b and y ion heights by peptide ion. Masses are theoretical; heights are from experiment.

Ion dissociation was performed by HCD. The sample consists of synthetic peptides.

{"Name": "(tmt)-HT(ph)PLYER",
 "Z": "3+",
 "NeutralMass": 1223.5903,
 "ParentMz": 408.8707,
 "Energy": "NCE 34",
 "mz_array": [175.119,184.118,234.116,274.625,304.162,323.152,339.184,367.229,467.225,580.309,677.362],
 "intensity_array": [440,260,20,80,170,40,280,620,1000,620,470],
 "ion": ["y1","b1 2+","y3 2+","b2 2+","y2","b3 2+","y5 2+","b1","y3","y4","y5"]}

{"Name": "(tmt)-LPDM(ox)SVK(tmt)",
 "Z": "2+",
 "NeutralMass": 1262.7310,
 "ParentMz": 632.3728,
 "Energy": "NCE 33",
 "mz_array": [343.254,376.276,440.307,461.249,475.344,555.334,562.376,709.412,921.491],
 "intensity_array": [1000,190,10,120,70,230,70,70,160],
 "ion": ["b1","y1","b2","y6 2+","y2","b3","y3","y4","y6"]}

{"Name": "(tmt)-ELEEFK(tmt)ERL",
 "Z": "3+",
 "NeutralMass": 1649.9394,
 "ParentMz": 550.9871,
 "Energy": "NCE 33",
 "mz_array": [461.290,525.811,617.858,682.379],
 "intensity_array": [1000,1000,1000,1000],
 "ion": ["y5 2+","y6 2+","b6 2+","b7 2+"]}

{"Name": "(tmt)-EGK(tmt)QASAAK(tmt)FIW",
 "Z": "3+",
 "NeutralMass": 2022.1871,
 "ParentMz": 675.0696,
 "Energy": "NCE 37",
 "mz_array": [205.097,318.181,359.213,387.250,416.234,451.279,486.798,530.314,565.832,601.351,779.980,804.487,822.508,832.998,853.514,893.545,964.582,1051.614,1059.620,1122.651,1130.657,1201.694],
 "intensity_array": [237,105,553,290,105,605,684,553,711,684,132,105,237,1000,105,211,184,316,79,132,132,105],
 "ion": ["y1","y2","b1","b3 2+","b2","b4 2+","b5 2+","b6 2+","b7 2+","b8 2+","b9 2+","y10 2+","y4","y11 2+","b10 2+","y5","y6","y7","b6","y8","b7","b8"]}

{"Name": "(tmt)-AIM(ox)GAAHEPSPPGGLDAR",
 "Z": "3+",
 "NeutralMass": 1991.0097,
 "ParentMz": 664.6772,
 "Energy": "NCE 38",
 "mz_array": [175.119,246.156,301.207,343.185,361.183,391.711,414.291,449.244,513.766,531.289,561.327,562.292,588.310,605.808,616.805,618.348,685.363,689.385,760.422,782.416,869.448,897.481,966.500,1026.524,1095.543],
 "intensity_array": [140,1000,90,140,30,380,130,290,180,40,20,20,100,20,20,160,300,300,640,320,150,30,940,20,60],
 "ion": ["y1","y2","b1","y7 2+","y3","y8 2+","b2","b7 2+","b8 2+","y5","b3","b9 2+","y6","b10 2+","y12 2+","b4","y7","b5","b6","y8","y9","b7","y10","b8","y11"]}

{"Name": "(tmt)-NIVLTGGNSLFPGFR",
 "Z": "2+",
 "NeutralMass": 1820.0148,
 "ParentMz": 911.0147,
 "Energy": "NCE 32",
 "mz_array": [175.119,344.213,457.297,476.262,556.366,623.330,669.450,770.497,1051.532,1085.615,1152.580,1198.699,1265.664,1345.768,1364.732,1477.816],
 "intensity_array": [250,750,1000,500,1000,125,625,250,375,125,625,250,625,375,625,250],
 "ion": ["y1","b1","b2","y4","b3","y5","b4","b5","y10","b9","y11","b10","y12","b11","y13","y14"]}

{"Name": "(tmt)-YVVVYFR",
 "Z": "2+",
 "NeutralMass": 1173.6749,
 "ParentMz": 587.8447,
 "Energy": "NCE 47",
 "mz_array": [175.119,322.187,393.234,485.251,492.302,584.319,591.370,683.388,690.439,782.456,853.502],
 "intensity_array": [870,150,800,90,1000,70,830,50,200,50,10],
 "ion": ["y1","y2","b1","y3","b2","y4","b3","y5","b4","y6","b5"]}

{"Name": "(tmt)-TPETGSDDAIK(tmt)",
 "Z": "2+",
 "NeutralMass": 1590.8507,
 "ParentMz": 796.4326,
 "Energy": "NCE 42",
 "mz_array": [331.218,376.276,489.360,557.313,560.397,658.361,675.424,790.451,917.441,934.504,1032.468,1035.552,1103.505,1261.647],
 "intensity_array": [1000,740,200,120,520,40,180,50,30,90,180,110,70,90],
 "ion": ["b1","y1","y2","b3","y3","b4","y4","y5","b7","y7","b8","y8","b9","y10"]}

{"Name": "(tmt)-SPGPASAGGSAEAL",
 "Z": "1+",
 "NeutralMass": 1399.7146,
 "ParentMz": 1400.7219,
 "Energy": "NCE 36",
 "mz_array": [203.139,317.202,414.255,471.276,568.329,604.294,639.366,675.331,726.398,797.435,854.457,911.478,930.453,987.474,998.510,1069.548,1084.527,1198.590,1269.627],
 "intensity_array": [20,1000,30,400,40,10,340,20,390,180,130,120,80,30,150,100,260,140,60],
 "ion": ["y2","b1","b2","b3","b4","y7","b5","y8","b6","b7","b8","b9","y11","y12","b10","b11","y13","b12","b13"]}

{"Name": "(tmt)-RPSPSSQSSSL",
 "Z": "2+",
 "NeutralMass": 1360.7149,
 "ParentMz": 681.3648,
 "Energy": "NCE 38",
 "mz_array": [132.102,219.134,306.166,377.724,386.271,393.198,421.240,485.269,521.257,528.785,570.356,572.301,608.289,615.817,754.441,792.373,841.473,969.531,976.458,1056.564,1143.596,1230.628],
 "intensity_array": [190,640,90,100,400,50,170,810,10,1000,70,930,20,670,70,80,140,180,70,120,110,30],
 "ion": ["y1","y2","y3","b5 2+","b1","y4","b6 2+","b7 2+","y5","b8 2+","b3","b9 2+","y6","b10 2+","b5","y8","b6","b7","y10","b8","b9","b10"]}

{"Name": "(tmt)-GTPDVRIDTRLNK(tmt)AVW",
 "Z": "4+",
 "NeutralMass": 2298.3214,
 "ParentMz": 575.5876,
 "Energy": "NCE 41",
 "mz_array": [205.097,287.192,304.166,388.239,428.248,484.790,485.292,534.321,542.303,558.348,567.344,592.827,600.319,608.872,666.385,722.927,784.441,846.503,959.588],
 "intensity_array": [160,130,50,380,50,20,130,20,130,20,950,10,1000,550,40,60,10,10,10],
 "ion": ["y1","b1","y2","b2","b6 2+","b7 2+","b3","y11 3+","b8 2+","y7 2+","y12 3+","b9 2+","b4","y8 2+","y9 2+","y10 2+","b12 2+","y5","y6"]}

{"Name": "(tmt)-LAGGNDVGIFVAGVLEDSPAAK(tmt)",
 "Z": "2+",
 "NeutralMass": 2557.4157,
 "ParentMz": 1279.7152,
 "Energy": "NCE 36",
 "mz_array": [343.254,376.276,414.291,447.313,615.403,642.377,702.435,757.404,817.462,856.473,913.494,946.504,1026.578,1059.588,1173.646,1215.678,1272.715,1286.715,1385.784,1532.852,1702.958],
 "intensity_array": [390,510,230,220,580,120,1000,860,110,280,420,170,380,180,340,270,250,190,80,190,90],
 "ion": ["b1","y1","b2","y2","y4","b5","y5","b6","y6","b7","b8","y7","b9","y8","b10","y10","b11","y11","y12","y13","y15"]}